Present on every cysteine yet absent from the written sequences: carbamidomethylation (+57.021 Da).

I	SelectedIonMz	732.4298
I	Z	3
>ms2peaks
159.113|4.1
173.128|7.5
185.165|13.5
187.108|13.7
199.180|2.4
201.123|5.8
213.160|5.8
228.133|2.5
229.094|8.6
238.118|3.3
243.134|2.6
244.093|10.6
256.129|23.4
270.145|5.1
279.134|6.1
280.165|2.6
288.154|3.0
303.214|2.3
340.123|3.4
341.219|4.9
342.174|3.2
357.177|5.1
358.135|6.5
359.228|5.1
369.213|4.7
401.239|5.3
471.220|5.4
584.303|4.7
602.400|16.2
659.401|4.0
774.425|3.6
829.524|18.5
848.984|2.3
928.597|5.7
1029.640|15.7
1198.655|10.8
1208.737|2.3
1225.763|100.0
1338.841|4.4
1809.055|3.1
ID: VSSLLENNLPVTVNISLVRK (fairly confident, 90%)
Modifications: none
Error: -0.4 ppm
Matched intensity: 86%
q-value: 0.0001
From protein: Isoleucine--tRNA ligase (ileS, A0A060HNV1)
Position in protein: 893-912
Stretches of unproven order: V1-S2, S3-L4, L5-N8, P10-V11, N14-I15, S16-V18, R19-K20
Identified fragments: 1225.763 y11 | 256.129 b3-H2O | 829.524 y7 | 602.400 y5 | 1029.640 y9 | 187.108 b2 | 185.165 int LV-CO | 244.093 int EN | 229.094 int NN | 173.128 int SL-CO | 358.135 int ENN | 213.160 int LV | 201.123 int SL | 928.597 y8 | 471.220 int LENN | 401.239 int SSLL | 357.177 int LEN | 270.145 int SSL-H2O | 369.213 b4-H2O | 1338.841 y12 | 159.113 a2 | 340.123 int ENN-H2O | 342.174 int NNL | 1809.055 y16 | 288.154 int SSL | 243.134 int LE | 228.133 int NL | 303.214 y2 | 1208.737 y11-NH3

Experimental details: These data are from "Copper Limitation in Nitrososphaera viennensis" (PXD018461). Organism of origin: Nitrososphaera viennensis EN76. Sample details: strain: EN76; material: cells; treatment: copper limitation (TETA chelator); time: 13 days; extract: TRIzol protein extract. Enzyme used for proteolysis: trypsin. MS instrument: Q Exactive Plus. Charge deconvolution was applied to those fragments whose charge was readable.